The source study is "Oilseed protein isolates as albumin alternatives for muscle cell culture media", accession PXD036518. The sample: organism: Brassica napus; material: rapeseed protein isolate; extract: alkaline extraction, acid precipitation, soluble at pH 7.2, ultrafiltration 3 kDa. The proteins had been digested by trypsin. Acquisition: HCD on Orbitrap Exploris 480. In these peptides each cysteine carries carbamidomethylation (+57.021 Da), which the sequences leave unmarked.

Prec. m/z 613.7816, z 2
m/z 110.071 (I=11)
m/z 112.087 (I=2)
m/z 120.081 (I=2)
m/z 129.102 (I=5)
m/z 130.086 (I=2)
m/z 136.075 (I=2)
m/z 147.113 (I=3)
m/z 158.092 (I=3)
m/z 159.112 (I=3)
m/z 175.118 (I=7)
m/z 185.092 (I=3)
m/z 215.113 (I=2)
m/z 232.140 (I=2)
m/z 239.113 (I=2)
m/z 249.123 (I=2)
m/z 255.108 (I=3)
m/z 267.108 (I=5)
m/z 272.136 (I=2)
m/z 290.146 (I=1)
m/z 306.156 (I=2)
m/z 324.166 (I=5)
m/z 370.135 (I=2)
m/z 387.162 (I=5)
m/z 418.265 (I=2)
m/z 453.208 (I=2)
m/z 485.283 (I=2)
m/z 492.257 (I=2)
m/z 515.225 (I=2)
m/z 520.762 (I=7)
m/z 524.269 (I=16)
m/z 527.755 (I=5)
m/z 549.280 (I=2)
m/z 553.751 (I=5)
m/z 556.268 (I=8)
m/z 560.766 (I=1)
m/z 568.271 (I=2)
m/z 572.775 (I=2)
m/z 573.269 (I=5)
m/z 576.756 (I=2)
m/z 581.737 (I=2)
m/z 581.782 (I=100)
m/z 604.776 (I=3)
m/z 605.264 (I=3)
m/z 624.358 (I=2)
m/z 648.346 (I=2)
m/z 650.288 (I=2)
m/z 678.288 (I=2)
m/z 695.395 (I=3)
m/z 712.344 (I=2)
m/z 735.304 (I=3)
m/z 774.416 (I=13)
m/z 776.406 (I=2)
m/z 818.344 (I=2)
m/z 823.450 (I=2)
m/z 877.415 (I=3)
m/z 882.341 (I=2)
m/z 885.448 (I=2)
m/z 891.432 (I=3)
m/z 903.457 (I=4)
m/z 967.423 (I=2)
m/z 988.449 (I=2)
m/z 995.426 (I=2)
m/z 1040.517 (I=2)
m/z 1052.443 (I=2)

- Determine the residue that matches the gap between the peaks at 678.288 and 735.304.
  The interval measures 57.016 and matches glycine (G), residue mass 57.021.

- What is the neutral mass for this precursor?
  The expression (m/z − 1.00728) × 2 evaluates to 1225.549 Da.

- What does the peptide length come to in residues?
  Length: 10 residues.

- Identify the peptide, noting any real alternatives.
  DRDQYGM[Oxidation]IGR
Match confidence: very high

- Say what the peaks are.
  112.087 is immonium R-NH3 | 136.075 is immonium Y | 158.092 is y1-NH3 | 175.118 is y1 | 215.113 is y2-NH3 | 232.140 is y2 | 255.108 is b2-NH3 | 272.136 is b2 | 370.135 is b3-NH3 | 387.162 is b3 | 485.283 is y5-CH4SO | 492.257 is y4 | 515.225 is b4 | 524.269 is y9-CH4SO 2+ | 549.280 is y5 | 556.268 is y9 2+ | 581.782 is parent-CH4SO 2+ | 604.776 is parent-H2O 2+ | 605.264 is parent-NH3 2+ | 648.346 is y6-CH4SO | 650.288 is a5 | 678.288 is b5 | 712.344 is y6 | 735.304 is b6 | 776.406 is y7-CH4SO | 818.344 is b7-CH4SO | 882.341 is b7 | 891.432 is y8-CH4SO | 967.423 is a8 | 988.449 is b9-CH4SO | 995.426 is b8 | 1052.443 is b9

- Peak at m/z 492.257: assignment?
  The ion at m/z 492.257 is y4, corresponding to the last 4 residues (MIGR), charge 1+.

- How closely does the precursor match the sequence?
  We calculate m/z 613.7828, so the error is -1.9 ppm.

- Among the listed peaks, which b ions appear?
  b2, b3, b4, b5, b6, b7, b8 and b9.